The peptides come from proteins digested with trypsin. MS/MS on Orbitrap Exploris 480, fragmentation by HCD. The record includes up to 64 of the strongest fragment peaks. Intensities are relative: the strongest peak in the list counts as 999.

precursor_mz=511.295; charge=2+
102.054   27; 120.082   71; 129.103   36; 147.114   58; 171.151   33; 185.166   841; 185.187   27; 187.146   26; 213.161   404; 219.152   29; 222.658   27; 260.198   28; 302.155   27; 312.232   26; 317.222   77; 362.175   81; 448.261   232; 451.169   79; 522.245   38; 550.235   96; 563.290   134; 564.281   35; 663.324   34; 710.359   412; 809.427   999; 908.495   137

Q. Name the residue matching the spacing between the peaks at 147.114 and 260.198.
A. The interval measures 113.084 and matches leucine or isoleucine (L/I), residue mass 113.084.

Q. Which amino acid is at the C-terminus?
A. That is lysine (K).

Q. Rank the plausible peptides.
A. LVVFDMGIK
Confidence: secure
Other candidates: none

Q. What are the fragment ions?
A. 120.082 immonium F; 129.103 y1-H2O; 147.114 y1; 185.166 a2; 213.161 b2; 260.198 y2; 302.155 internal-MGI; 312.232 b3; 317.222 y3; 362.175 internal-VFD; 448.261 y4; 451.169 internal-FDMG; 563.290 y5; 710.359 y6; 809.427 y7; 908.495 y8

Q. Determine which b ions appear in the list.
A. b2 and b3.

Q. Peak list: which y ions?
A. y1, y2, y3, y4, y5, y6, y7 and y8.